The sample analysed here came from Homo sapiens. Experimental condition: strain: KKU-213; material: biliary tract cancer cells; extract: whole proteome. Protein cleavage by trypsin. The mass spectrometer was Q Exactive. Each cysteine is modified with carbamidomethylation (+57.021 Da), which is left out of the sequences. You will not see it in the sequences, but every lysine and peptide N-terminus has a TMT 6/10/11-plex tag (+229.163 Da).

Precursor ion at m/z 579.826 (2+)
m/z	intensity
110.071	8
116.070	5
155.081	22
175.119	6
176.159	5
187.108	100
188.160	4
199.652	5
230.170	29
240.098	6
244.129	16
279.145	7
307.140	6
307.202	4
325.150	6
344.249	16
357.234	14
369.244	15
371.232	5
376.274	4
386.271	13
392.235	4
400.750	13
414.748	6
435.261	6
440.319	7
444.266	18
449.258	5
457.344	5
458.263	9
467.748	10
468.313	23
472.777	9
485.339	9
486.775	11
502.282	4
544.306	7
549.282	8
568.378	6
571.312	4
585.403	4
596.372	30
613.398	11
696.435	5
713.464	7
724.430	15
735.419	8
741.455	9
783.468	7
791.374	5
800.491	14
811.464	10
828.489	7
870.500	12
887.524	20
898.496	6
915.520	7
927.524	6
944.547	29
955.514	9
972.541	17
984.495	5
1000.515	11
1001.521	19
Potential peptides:
* RVQQSSGPA | 99%
Monoisotopic mass: 1157.6356 Da | Backbone bonds with an ion: 7 of 8 | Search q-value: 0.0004 | Stretches of unproven order: P8-A9
Marked peaks: 155.081 -> internal-GP | 187.108 -> y2 | 230.170 -> cleaved tag | 244.129 -> y3 | 371.232 -> b4^2 | 386.271 -> b1 | 414.748 -> b5^2 | 449.258 -> b6-H2O^2 | 457.344 -> a2 | 458.263 -> b6^2 | 468.313 -> b2-NH3 | 485.339 -> b2 | 486.775 -> b7^2 | 571.312 -> parent-NH3^2 | 585.403 -> a3 | 596.372 -> b3-NH3 | 613.398 -> b3 | 713.464 -> a4 | 724.430 -> b4-NH3 | 741.455 -> b4 | 800.491 -> a5 | 811.464 -> b5-NH3 | 828.489 -> b5 | 887.524 -> a6 | 898.496 -> b6-NH3 | 915.520 -> b6 | 944.547 -> a7 | 955.514 -> b7-NH3 | 972.541 -> b7